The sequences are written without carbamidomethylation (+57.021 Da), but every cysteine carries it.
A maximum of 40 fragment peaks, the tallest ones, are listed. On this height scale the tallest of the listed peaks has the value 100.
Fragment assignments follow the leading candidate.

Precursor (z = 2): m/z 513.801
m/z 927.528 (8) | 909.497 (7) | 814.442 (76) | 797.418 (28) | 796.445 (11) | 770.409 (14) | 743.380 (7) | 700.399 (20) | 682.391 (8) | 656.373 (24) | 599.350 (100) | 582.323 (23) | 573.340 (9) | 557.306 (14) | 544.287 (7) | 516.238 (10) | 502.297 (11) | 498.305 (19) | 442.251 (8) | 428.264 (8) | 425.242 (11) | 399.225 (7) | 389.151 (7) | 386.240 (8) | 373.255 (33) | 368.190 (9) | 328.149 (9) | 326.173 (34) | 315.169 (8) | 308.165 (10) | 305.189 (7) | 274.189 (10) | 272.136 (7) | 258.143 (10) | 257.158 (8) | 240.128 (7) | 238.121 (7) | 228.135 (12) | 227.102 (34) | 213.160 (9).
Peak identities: [(599.350, "y5"), (814.442, "y7"), (227.102, "int PE"), (326.173, "int PEV"), (373.255, "y3"), (797.418, "y7-NH3"), (582.323, "y5-NH3"), (700.399, "y6"), (228.135, "int LN"), (425.242, "int PEVV"), (502.297, "y4"), (274.189, "y2"), (213.160, "b2"), (328.149, "int TPE"), (257.158, "y2-NH3"), (927.528, "y8"), (682.391, "y6-H2O")]
Candidates:
  VLNTPEVVR (prob. 0.99)
Cleavages seen: 7 of 8
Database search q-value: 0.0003
Measured neutral mass: 1025.587 Da
Stretches of unproven order: V8-R9

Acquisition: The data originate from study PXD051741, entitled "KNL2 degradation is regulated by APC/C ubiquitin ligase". The sample comes from Arabidopsis thaliana. The sample: extract: IgG bead affinity purification, in-gel tryptic digest. Peptides were produced with trypsin as the protease. Analysis was carried out on maXis.